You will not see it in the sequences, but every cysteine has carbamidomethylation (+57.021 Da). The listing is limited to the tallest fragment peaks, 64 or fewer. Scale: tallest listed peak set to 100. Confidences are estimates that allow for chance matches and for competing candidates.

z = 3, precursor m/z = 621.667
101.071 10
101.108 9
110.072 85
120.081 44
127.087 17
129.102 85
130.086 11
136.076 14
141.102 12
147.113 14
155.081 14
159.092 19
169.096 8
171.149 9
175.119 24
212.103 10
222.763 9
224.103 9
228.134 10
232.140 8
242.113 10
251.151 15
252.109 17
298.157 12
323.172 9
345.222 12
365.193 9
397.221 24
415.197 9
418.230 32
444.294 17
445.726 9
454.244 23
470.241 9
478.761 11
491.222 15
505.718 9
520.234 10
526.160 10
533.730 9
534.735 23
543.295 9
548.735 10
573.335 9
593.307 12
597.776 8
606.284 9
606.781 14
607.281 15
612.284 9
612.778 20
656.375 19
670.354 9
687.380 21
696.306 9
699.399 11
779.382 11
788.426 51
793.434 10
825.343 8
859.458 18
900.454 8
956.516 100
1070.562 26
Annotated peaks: y1 at 175.12, y2 at 232.14, y3 at 345.22, y4 at 444.29, y5 at 573.34, y6 at 687.38, y7 at 788.43, y8 at 859.46, y9 at 956.52, y9^2 at 478.76, y10 at 1070.56, b4 at 543.30, b5 at 656.38, b6 at 793.43, b6^2 at 397.22, b7^2 at 454.24, y6-17 at 670.35, b2-17 at 298.16, b7-17^2 at 445.73, a1 at 101.11, internal PA-28 at 141.10, internal PA at 169.10, internal NP at 212.10, internal IH at 251.15, internal HN at 252.11, internal IHN at 365.19, internal WID at 415.20, imm H at 110.07, imm W at 159.09
Best candidate: KWIDIHNPATNEVIGR
Probability correct: 0.99
Mods: none | Share of listed intensity explained: 53% | Bonds covered: 12 of 15 | Source protein: Methylmalonate-semialdehyde/malonate-semialdehyde dehydrogenase [acylating], mitochondrial (ALDH6A1, Q02252) | Organism: Homo sapiens | Neutral mass: 1861.979 Da

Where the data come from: Biological source: Homo sapiens. The sample: material: liver tissue; method: LC-MS/MS, Q Exactive HF. The fragmentation method was HCD.